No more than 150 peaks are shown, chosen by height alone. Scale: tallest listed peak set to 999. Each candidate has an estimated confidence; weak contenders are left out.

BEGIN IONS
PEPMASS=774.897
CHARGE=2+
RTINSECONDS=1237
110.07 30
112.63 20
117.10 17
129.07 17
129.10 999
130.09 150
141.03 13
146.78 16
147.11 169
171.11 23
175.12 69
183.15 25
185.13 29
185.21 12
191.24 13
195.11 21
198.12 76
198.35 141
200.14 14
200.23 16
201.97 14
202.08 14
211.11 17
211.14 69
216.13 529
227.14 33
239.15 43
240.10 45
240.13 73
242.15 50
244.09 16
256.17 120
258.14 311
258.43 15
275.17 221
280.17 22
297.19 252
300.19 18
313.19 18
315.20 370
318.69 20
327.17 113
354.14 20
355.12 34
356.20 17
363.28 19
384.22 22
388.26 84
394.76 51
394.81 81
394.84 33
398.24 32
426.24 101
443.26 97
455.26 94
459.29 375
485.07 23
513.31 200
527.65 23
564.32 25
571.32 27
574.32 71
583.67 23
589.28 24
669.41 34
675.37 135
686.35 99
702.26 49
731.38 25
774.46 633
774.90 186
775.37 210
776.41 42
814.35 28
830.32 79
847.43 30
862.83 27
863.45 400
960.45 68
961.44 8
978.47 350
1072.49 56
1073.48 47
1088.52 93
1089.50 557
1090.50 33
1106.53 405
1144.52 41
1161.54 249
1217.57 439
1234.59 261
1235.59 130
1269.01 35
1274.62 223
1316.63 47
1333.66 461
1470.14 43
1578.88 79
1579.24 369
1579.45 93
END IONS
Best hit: SKVQQDSTTDALQK [very strong, 99%]
Modified residues: none; Chemical formula: C63H109N19O26; Theoretical neutral mass: 1547.7791 Da; Matched intensity: 70%; Observed mass: 1547.779 Da
Explained peaks: y1-H2O 129.10, y10-NH3 1089.50, b2 216.13, y12 1333.66, y11-NH3 1217.57, y10 1106.53, y8 863.45, y4 459.29, b3 315.20, y9 978.47, y2-NH3 258.14, y11 1234.59, b3-H2O 297.19, b11 1161.54, b12 1274.62, y2 275.17, p++ 774.90, y1 147.11, y1-NH3 130.09, y6 675.37, y11 iso1 1235.59, b4-NH3 426.24, b6 686.35, b4 443.26, y10-H2O 1088.52, y3 388.26, b2-H2O 198.12, y5 574.32, b10-H2O 1072.49, int. LQ 242.15, b10-H2O iso1 1073.48, y12-NH3 1316.63, b11-NH3 1144.52, y10-NH3 iso1 1090.50, int. AL 185.13, b5 571.32, y13++ 731.38, int. ALQ 313.19, int. VQQ 356.20, int. QD 244.09

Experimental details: Sample organism: Schistosoma mansoni. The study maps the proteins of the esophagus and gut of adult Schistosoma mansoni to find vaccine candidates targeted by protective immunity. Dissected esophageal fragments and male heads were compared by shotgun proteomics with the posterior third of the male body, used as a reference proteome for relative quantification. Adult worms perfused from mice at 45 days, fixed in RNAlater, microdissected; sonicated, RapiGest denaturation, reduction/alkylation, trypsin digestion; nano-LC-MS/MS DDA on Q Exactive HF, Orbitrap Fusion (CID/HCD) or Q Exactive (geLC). The proteins had been digested by trypsin.